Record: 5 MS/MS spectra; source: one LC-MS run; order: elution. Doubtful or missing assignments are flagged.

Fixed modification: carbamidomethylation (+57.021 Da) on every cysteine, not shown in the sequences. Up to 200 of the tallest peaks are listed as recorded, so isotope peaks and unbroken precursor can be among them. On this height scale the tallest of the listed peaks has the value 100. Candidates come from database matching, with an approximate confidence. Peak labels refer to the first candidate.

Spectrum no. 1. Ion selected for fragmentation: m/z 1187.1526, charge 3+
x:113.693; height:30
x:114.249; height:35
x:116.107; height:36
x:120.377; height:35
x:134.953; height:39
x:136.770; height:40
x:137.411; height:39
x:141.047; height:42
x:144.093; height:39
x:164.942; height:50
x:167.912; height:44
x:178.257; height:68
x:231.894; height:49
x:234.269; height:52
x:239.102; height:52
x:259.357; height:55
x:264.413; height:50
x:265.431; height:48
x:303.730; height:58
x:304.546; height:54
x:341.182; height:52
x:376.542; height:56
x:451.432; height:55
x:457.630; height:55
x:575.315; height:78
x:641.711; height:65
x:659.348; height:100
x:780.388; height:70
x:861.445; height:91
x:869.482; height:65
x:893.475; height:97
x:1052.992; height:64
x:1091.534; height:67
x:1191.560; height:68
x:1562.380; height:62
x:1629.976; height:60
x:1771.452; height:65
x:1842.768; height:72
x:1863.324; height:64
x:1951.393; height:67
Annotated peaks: b(8) 893.475 | y(8) 861.445 | y(5) 575.315 | b(7) 780.388 | b(11)-NH3 1191.560 | y(10) 1091.534 | b(3) 341.182
Putative IDs:
- KPDPENVLGEEES[Phospho]CDDQDMEATESAQNNVTK - 55%

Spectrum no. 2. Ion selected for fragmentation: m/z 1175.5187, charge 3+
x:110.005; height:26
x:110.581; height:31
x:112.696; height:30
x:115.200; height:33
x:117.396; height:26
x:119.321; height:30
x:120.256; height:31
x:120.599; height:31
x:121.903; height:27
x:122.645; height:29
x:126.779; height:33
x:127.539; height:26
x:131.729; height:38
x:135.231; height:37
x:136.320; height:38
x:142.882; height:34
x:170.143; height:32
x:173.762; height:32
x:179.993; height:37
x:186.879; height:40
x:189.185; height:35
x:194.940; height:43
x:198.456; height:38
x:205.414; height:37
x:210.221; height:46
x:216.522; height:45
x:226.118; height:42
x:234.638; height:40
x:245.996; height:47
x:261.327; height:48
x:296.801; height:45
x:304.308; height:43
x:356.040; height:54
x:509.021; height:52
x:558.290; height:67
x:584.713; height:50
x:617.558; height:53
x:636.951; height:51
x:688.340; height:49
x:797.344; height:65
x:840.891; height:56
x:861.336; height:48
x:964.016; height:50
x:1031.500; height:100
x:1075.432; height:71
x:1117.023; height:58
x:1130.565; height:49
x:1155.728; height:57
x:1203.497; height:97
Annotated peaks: y(10) 1031.500 | b(10) 1203.497 | b(9) 1075.432 | y(5) 558.290 | b(7)-CH4SO 797.344 | y(11) 1130.565 | b(7) 861.336
Putative IDs:
- REESPM[Oxidation]DVDQPS[Phospho]PSAQDTQSIVISDGTPQGEK - 45%
- REESPM[Oxidation]DVDQPSPS[Phospho]AQDTQSIVISDGTPQGEK - 5%
- REESPM[Oxidation]DVDQPSPSAQDTQS[Phospho]IVISDGTPQGEK - 5%
Localization is not certain.

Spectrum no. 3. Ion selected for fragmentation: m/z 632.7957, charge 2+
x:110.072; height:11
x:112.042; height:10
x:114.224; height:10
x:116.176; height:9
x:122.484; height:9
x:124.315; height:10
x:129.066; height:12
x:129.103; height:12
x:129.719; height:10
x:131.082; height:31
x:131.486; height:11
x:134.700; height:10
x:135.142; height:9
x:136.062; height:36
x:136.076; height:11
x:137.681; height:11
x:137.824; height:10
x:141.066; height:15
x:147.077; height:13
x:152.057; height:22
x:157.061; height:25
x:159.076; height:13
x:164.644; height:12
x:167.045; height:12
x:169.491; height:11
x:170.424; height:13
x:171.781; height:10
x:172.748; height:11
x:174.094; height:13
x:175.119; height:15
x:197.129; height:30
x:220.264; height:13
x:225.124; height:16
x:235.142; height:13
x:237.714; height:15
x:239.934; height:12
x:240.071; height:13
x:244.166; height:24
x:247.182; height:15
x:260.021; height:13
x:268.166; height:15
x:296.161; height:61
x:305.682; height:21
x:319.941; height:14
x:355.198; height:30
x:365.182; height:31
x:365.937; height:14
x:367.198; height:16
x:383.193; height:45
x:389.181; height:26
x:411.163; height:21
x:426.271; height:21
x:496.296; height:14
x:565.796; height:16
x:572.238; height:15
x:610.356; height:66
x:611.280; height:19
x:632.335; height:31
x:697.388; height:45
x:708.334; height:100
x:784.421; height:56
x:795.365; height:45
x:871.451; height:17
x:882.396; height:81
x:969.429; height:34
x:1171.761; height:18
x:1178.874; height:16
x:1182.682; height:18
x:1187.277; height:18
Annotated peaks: y(6) 708.334 | y(8) 882.396 | y(6)-H3PO4 610.356 | b(3) 296.161 | y(8)-H3PO4 784.421 | y(7)-H3PO4 697.388 | y(7) 795.365 | b(4) 383.193 | y(9) 969.429 | b(4)-H2O 365.182 | int. AS-CO 131.082 | a(2) 197.129 | a(4) 355.198 | y(7)-H2O++ 389.181 | y(2) 244.166 | y(3) 411.163 | y(4)-H3PO4 426.271 | y(6)-H3PO4++ 305.682 | y(5) 611.280 | y(9)-H3PO4 871.451 | b(2) 225.124 | a(3) 268.166 | int. AS-H2O 141.066 | int. AS 159.076 | y(1)-H2O 129.103
Putative IDs:
- [Gln->pyro-Glu]-QIASSSPSLS[Phospho]PK - 99%
Calculated monoisotopic mass: 1263.5748 Da; Error: +1.6 ppm; Intensity explained: 58%; Cleavages seen: 8 of 11; Species: Mus musculus

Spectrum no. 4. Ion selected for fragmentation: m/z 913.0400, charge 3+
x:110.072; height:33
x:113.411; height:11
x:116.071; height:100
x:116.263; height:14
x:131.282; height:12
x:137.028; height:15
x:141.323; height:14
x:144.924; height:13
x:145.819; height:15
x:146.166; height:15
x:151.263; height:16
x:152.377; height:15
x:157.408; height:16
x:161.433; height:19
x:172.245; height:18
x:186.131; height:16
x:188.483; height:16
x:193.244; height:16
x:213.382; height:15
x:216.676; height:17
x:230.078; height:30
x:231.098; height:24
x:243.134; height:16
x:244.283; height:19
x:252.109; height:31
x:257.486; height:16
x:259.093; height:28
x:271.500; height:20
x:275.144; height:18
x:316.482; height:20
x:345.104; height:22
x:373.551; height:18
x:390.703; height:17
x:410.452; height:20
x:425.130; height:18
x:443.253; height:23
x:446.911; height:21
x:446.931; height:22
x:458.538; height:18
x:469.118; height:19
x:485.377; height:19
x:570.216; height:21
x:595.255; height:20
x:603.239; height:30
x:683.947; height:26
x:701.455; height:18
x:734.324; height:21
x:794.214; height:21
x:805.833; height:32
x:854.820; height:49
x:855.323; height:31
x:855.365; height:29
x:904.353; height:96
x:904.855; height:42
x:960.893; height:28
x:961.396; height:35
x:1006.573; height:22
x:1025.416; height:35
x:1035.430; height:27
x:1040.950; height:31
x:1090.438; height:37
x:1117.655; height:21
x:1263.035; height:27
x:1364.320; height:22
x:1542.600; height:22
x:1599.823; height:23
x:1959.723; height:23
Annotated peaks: y(1) 116.071 | b(14)++ 904.353 | b(13)++ 854.820 | b(14)++ 13C 904.855 | b(9)-H3PO4 1090.438 | b(15)++ 13C 961.396 | b(16)++ 1025.416 | immonium H 110.072 | b(13)-H3PO4++ 805.833 | b(17)-H3PO4++ 1040.950 | b(2) 252.109 | b(13)++ 13C 855.323 | b(14)-H3PO4++ 855.365 | b(15)++ 960.893 | y(2) 231.098 | int. DND 345.104 | b(6) 794.214 | b(10)-H3PO4++ 595.255
Putative IDs:
- HNS[Phospho]MEDHKEVYEEVIEEVDNDP - 99%
Calculated monoisotopic mass: 2736.0898 Da; Error: +3.0 ppm; Intensity explained: 43%; Cleavages seen: 8 of 21

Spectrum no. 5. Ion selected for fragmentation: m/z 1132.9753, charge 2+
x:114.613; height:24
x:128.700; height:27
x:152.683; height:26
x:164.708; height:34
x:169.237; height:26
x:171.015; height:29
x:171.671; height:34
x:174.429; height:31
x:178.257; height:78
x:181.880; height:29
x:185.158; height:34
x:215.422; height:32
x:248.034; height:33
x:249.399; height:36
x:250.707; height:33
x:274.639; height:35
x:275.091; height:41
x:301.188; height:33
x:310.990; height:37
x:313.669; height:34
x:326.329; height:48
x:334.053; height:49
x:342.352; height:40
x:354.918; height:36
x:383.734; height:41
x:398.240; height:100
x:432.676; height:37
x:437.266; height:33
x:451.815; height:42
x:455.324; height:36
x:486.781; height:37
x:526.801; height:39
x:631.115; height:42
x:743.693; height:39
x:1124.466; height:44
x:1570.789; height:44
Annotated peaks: y(4) 398.240 | p-NH3++ 1124.466 | y(3) 301.188
Putative IDs:
- DQGEPVS[Phospho]PSEDEPFSWPGPK - 35%
- DQGEPVSPSEDEPFS[Phospho]WPGPK - 20%
- DQGEPVSPS[Phospho]EDEPFSWPGPK - 5%
Localization is not certain.

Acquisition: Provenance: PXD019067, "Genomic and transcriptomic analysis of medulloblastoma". The biological material was derived from Mus musculus. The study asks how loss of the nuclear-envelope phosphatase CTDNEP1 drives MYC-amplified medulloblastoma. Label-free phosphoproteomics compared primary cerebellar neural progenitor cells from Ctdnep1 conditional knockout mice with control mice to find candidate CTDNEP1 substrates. Conditions of this sample: material: cerebellar neural progenitor cells (primary culture); extract: phosphopeptides. Proteolysis was carried out with trypsin. Measured on LTQ Orbitrap Elite.